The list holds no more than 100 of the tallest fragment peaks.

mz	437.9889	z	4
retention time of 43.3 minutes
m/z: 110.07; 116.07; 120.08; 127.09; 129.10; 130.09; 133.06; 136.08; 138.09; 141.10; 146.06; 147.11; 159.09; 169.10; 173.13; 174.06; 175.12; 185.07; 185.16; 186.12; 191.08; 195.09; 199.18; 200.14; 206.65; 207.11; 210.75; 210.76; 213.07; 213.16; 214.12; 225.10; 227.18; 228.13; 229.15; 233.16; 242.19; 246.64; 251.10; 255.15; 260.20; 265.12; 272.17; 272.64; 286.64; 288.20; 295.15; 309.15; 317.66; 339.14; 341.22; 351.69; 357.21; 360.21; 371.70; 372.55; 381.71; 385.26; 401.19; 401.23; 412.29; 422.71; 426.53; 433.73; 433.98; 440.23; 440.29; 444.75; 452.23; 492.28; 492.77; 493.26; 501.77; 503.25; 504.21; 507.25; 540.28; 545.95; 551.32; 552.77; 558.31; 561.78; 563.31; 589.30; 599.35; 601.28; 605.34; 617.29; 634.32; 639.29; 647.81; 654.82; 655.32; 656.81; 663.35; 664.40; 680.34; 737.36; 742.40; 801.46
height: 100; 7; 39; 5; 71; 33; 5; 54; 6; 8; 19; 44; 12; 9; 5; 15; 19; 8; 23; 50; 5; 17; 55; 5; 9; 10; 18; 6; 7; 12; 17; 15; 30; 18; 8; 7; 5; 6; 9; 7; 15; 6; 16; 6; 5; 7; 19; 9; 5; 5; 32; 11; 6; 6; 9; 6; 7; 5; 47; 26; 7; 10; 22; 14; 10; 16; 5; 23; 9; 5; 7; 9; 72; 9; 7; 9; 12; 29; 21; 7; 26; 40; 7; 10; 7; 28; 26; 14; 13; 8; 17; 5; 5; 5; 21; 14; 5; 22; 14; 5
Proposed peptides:
1. IKDYNINSHLSGFIK (near certain, 99%)
PTMs: none
Calculated monoisotopic mass: 1747.9257 Da
Share of listed intensity explained: 43%
Backbone bonds with an ion: 11 of 14
Protein's organism: Bacillus subtilis
Precursor neutral mass: 1747.926 Da
Marked peaks: Imm-H at 110.07, y9++ at 501.77, y1-H2O at 129.10, Imm-Y at 136.08, y1 at 147.11, Imm-F at 120.08, y1-NH3 at 130.09, y14+++ at 545.95, y10++ at 558.31, y7++ at 401.23, y8++ at 444.75, y5 at 551.32, y2 at 260.20, b5-NH3 at 617.29, y6 at 664.40, p-NH3++++ at 433.73, b5 at 634.32, p-NH3++++ isotope at 433.98, b7-NH3++ at 422.71, b5-NH3++ at 309.15, int. INSH at 452.23, b4-NH3 at 503.25, y9-NH3++ at 493.26, y9-H2O++ at 492.77, y10+++ at 372.55, b3 at 357.21, b2 at 242.19, int. NSH at 339.14, y7 at 801.46, b5++ at 317.66

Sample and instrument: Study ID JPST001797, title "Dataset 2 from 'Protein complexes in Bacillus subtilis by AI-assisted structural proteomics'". Sample source (organism): Bacillus subtilis subsp. subtilis str. 168. Experimental condition: strain: 168; material: cell debris (insoluble fraction); treatment: in-cell crosslinking with DSSO; fraction: SCX 14. enzyme=trypsin. Spectra were acquired on Q Exactive HF.